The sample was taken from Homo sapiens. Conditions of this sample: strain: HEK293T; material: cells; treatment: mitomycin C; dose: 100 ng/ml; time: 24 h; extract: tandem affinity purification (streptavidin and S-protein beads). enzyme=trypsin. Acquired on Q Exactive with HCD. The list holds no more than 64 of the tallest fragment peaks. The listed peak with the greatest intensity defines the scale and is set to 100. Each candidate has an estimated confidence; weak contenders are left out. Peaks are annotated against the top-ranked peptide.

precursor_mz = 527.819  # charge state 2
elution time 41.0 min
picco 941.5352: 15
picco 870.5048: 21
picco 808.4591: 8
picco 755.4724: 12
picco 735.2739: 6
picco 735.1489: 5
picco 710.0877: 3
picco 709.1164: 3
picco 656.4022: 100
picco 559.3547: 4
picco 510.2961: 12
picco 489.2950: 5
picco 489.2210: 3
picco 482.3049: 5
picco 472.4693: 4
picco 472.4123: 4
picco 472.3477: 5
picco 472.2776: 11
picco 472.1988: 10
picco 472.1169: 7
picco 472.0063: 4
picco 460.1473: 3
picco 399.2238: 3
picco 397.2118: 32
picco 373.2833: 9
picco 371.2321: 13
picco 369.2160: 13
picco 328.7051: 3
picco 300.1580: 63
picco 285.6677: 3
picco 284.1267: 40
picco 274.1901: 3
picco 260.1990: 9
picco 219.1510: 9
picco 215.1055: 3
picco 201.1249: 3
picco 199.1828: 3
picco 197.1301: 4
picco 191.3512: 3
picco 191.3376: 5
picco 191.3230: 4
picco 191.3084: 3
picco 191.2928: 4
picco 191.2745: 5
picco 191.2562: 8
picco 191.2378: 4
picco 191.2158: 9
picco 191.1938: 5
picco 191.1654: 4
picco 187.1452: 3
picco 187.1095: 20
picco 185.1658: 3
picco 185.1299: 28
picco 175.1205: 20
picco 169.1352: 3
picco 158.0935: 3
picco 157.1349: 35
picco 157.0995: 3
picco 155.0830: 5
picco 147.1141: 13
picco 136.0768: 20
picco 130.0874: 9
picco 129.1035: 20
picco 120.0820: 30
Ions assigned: [(129.1035, "y1-H2O"), (130.0874, "y1-NH3"), (147.1141, "y1"), (155.0830, "int PG"), (157.1349, "a2"), (169.1352, "int VP-CO"), (185.1299, "b2"), (187.1095, "int DV-CO"), (197.1301, "int VP"), (215.1055, "int DV"), (260.1990, "y2"), (284.1267, "int PGE"), (300.1580, "b3"), (328.7051, "y6++"), (371.2321, "a4"), (373.2833, "y3"), (397.2118, "int PGEI"), (399.2238, "b4"), (510.2961, "int PGEIL"), (559.3547, "y5"), (656.4022, "y6"), (755.4724, "y7"), (870.5048, "y8"), (941.5352, "y9")]
Proposed peptide: LADVPGEILK, probability 99%
Elemental formula: C48H83N11O15
Share of listed intensity explained: 65%
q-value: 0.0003
Protein match: DNA mismatch repair protein Msh3 (MSH3, P20585)
Measured neutral mass: 1053.623 Da